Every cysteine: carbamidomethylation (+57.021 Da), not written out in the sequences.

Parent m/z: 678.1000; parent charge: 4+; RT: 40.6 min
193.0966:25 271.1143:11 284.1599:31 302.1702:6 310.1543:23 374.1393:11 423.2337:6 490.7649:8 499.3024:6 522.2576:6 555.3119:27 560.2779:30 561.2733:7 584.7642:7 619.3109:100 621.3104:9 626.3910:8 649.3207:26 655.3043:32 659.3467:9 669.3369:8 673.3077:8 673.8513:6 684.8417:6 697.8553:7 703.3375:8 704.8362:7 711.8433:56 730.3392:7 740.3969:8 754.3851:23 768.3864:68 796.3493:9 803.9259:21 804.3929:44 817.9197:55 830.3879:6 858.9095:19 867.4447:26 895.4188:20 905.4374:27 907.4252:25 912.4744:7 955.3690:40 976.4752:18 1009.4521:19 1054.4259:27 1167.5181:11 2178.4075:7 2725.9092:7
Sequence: TAHLDEEVNKGDILVVATGQPEM[+15.9949]VK
Conf.: firm, 99%
Modifications: oxidation on M23
Formula: C116H193N31O41S
Theoretical neutral mass: 2708.3691 Da
Error: +0.7 ppm
Bonds covered: 14 of 24
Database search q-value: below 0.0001
Protein match: C-1-tetrahydrofolate synthase, cytoplasmic (MTHFD1, P11586)
Protein's organism: Homo sapiens
Residues whose order the peaks leave open: T1-H3, D5-E7, K10-D12, G19-Q20, E22-K25
Peak identities:
619.3109  y5
768.3864  b14(2+)
711.8433  b13(2+)
817.9197  b15(2+)
804.3929  y7
655.3043  b12(2+)
560.2779  b10-H2O(2+)
905.4374  y8
555.3119  y5-CH4SO
867.4447  b16(2+)
310.1543  b3
895.4188  b8
1009.4521  b9
976.4752  y9
374.1393  internal-PEM[+15.9949]
796.3493  b7
703.3375  b13-NH3(2+)
740.3969  y7-CH4SO
730.3392  y6-NH3
912.4744  y9-CH4SO
522.2576  y4
423.2337  b4

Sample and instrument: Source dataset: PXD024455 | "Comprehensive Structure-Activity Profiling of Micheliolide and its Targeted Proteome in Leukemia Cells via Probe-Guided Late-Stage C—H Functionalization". organism=Homo sapiens. Recorded for this sample: strain: M9-ENL1; material: cell lysate; extract: neutravidin pull-down with biotinylated micheliolide probe. The enzyme used for digestion was trypsin. Mass spectrometer Q Exactive Plus, fragmentation HCD.